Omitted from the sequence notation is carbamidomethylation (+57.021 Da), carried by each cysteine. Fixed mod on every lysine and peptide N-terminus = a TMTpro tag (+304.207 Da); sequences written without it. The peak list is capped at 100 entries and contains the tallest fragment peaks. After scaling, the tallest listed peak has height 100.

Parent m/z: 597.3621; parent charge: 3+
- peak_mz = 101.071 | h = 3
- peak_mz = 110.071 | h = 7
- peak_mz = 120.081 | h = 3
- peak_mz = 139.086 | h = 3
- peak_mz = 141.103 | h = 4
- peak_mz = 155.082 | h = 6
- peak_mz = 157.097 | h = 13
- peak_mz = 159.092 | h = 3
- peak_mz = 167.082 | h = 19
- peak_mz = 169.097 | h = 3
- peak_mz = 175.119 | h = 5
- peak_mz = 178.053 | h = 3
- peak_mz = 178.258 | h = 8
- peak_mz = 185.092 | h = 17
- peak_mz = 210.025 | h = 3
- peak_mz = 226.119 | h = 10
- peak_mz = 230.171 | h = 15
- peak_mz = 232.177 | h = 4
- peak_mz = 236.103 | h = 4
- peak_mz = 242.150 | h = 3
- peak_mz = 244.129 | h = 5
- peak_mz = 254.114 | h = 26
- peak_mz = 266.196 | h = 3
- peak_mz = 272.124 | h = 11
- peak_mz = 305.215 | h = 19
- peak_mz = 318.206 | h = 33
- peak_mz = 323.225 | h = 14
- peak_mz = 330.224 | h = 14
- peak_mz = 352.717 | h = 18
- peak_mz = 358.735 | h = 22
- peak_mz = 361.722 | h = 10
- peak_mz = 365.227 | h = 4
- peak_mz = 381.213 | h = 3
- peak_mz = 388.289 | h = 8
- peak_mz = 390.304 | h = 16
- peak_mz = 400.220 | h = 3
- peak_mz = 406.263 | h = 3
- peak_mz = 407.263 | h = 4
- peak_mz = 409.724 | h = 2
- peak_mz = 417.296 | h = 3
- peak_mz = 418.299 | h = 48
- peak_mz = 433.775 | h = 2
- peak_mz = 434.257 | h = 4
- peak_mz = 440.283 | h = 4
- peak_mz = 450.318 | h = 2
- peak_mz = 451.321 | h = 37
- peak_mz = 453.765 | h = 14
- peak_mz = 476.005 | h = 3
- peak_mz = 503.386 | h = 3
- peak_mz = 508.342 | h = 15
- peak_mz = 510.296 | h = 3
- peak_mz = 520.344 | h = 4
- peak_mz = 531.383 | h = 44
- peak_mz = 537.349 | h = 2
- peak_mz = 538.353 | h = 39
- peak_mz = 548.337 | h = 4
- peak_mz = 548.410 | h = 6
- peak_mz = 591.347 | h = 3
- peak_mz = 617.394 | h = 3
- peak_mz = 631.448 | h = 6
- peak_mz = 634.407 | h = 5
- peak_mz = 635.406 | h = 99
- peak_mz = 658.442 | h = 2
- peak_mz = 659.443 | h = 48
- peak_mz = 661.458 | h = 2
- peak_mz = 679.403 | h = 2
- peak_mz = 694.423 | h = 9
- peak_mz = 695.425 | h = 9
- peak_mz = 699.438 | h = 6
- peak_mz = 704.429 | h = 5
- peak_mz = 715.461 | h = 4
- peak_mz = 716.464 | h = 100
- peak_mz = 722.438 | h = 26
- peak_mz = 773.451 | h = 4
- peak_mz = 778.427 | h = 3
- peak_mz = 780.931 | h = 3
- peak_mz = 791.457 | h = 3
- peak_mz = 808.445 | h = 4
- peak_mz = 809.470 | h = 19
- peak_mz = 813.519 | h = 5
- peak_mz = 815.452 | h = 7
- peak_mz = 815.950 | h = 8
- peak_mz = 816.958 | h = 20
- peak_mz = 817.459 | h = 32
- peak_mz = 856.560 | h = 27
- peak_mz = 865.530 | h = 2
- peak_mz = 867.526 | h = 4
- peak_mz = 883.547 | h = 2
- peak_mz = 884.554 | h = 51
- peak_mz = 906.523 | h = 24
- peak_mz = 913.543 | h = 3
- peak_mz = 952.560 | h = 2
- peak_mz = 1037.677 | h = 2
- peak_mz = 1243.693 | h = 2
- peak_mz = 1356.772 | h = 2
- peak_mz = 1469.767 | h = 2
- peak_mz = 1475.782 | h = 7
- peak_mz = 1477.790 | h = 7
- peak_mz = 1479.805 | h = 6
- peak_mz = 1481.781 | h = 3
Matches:
1. LLQGPAPSSPSK | 0.99
Bonds covered: 11 of 11
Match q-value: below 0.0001
Source protein: PGC-1 and ERR-induced regulator in muscle protein 1 (Perm1, Q149B8)
Protein positions: 141-152
Protein's organism: Mus musculus
Precursor neutral mass: 1789.064 Da
Residues whose order the peaks leave open: none
Peak labels:
* 716.464 = b4+
* 635.406 = y3+
* 884.554 = b6+
* 418.299 = b1+
* 659.443 = b3+
* 531.383 = b2+
* 538.353 = y2+
* 451.321 = y1+
* 318.206 = y3++
* 856.560 = a6+
* 254.114 = internal PSS-H2O
* 722.438 = y4+
* 906.523 = y6+
* 809.470 = y5+
* 167.082 = internal PS-H2O
* 305.215 = whole tag
* 352.717 = y4-H2O++
* 185.092 = internal PS
* 390.304 = a1+
* 453.765 = y6++
* 157.097 = internal PS-CO
* 272.124 = internal PSS
* 361.722 = y4++
* 226.119 = internal GPA
* 699.438 = b4-NH3+
* 155.082 = internal GP
* 631.448 = a3+
* 813.519 = b5+
* 704.429 = y4-H2O+
* 141.103 = internal PA-CO
* 520.344 = y2-H2O+
* 867.526 = b6-NH3+
* 503.386 = a2+
* 101.071 = imm. Q
* 791.457 = y5-H2O+
* 169.097 = internal PA
* 617.394 = y3-H2O+
* 242.150 = internal LQ

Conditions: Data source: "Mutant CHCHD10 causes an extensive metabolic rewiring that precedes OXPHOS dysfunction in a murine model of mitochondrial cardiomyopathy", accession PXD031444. The biological material was derived from Mus musculus. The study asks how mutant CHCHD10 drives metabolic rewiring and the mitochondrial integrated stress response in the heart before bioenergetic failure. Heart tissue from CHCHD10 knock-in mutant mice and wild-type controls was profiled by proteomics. Experimental condition: material: heart. Enzyme: trypsin. Instrument: Orbitrap Fusion Lumos (fragmentation by HCD).